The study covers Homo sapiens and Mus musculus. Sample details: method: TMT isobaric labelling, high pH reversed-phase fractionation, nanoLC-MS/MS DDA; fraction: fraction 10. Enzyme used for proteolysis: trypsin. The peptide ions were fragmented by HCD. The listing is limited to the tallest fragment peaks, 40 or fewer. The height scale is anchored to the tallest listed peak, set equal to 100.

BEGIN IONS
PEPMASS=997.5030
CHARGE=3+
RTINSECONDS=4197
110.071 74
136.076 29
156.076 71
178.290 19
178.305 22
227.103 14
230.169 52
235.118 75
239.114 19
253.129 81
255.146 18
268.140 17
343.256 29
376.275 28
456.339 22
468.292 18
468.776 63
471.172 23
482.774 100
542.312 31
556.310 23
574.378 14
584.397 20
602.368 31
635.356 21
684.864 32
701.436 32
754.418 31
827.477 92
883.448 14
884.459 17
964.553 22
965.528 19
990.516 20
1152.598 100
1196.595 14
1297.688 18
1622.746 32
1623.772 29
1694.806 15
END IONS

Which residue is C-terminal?
It is arginine (R).

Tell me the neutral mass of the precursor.
Using (m/z − 1.00728) × 3, the mass is 2989.487 Da.

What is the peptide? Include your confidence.
[+229.1629]-LIQQDHFWAPEEDPATEGGATPVPR
Confidence: secure

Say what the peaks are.
482.774  b(6)^2
1152.598  y(12)
827.477  b(5)
110.071  imm. H
230.169  cleaved tag
1622.746  y(16)
684.864  b(9)^2
754.418  y(8)
343.256  b(1)
556.310  b(7)^2
471.172  PEED internal
456.339  b(2)
964.553  b(6)
584.397  b(3)
255.146  y(2)-17
468.292  y(4)
1297.688  b(8)
883.448  y(9)
227.103  PE internal

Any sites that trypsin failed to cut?
No site was missed.

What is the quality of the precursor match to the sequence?
The error is +3.3 ppm, given a calculated m/z of 997.4997.

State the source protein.
Capping protein, Arp2/3 and myosin-I linker protein 2 (Carmil2, Q3V3V9, Mus musculus), residues 956 to 980.